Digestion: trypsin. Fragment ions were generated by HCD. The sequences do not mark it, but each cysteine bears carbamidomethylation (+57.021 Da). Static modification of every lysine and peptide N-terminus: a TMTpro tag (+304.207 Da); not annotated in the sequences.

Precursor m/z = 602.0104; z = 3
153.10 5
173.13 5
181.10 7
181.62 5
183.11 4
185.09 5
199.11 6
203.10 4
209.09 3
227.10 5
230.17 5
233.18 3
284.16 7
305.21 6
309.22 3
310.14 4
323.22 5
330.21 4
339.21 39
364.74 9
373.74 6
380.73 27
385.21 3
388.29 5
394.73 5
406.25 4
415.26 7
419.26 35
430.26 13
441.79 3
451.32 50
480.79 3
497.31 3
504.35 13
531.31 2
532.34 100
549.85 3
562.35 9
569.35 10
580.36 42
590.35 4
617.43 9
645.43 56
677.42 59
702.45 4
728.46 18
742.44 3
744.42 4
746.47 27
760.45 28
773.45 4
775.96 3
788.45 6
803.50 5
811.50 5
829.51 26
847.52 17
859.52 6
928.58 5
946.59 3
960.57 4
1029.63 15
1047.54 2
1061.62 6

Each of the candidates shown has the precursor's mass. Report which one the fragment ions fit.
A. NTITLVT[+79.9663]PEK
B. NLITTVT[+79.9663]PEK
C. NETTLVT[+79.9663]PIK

NLITTVT[+79.9663]PEK (B).

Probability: 0.99
Fragment assignments: 532.34: b2, 677.42: y3, 645.43: b3, 451.32: y1, 580.36: y2, 339.21: y3^2+, 419.26: b1, 760.45: y4-H3PO4, 380.73: y4-H3PO4^2+, 746.47: b4, 829.51: b5-H2O, 728.46: b4-H2O, 847.52: b5, 1029.63: b7-H3PO4, 504.35: a2, 430.26: y5-H3PO4^2+, 569.35: parent-H3PO4^3+, 617.43: a3, 562.35: y2-H2O, 859.52: y5-H3PO4, 305.21: whole tag, 199.11: PE-CO internal, 1061.62: y7-H3PO4, 928.58: b6-H2O, 227.10: PE internal, 185.09: TT-H2O internal, 203.10: TT internal, 330.21: y3-H2O^2+, 960.57: y6-H3PO4, 209.09: PE-H2O internal, 946.59: b6, 480.79: y6-H3PO4^2+, 531.31: y7-H3PO4^2+